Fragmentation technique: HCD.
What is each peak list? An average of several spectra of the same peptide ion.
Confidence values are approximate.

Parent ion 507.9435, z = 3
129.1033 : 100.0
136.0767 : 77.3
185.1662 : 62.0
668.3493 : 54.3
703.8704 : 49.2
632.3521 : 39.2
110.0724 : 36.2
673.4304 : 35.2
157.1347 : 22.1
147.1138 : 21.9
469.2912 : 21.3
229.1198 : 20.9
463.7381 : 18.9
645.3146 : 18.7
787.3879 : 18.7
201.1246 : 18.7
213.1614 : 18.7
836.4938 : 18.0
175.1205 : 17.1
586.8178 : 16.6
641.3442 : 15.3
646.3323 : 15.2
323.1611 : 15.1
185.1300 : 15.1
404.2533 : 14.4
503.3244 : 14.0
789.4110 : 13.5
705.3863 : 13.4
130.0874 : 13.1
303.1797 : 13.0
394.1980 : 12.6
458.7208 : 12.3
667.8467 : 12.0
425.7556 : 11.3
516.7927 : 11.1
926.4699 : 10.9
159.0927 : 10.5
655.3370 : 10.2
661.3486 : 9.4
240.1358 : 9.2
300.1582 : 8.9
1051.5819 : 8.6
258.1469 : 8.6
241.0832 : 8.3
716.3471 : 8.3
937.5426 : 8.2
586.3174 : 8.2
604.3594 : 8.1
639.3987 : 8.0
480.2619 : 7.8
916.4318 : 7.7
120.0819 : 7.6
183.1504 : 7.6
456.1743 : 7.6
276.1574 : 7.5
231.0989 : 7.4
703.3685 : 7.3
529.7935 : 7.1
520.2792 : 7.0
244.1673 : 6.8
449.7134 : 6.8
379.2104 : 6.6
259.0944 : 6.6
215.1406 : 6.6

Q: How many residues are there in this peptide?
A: 13 residues.

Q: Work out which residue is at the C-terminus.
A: It is lysine (K).

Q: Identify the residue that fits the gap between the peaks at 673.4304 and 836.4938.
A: Gap 163.0634: tyrosine (Y), residue mass 163.0633.

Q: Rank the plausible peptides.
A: IVEENTYGIVKEK
Confidence: 0.99

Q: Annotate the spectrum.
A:
y1-H2O 129.10
immonium Y 136.08
a2 185.17
y6 673.43
y1 147.11
b2 213.16
y7 836.49
y11-H2O 2+ 646.33
y3 404.25
y4 503.32
y1-NH3 130.09
y11 2+ 655.34
y9 1051.58
y2-H2O 258.15
y8 937.54
y2 276.16

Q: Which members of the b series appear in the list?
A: b2.

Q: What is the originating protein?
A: tRNA-cytidine(32) 2-sulfurtransferase (ttcA, P76055), residues 102 to 114.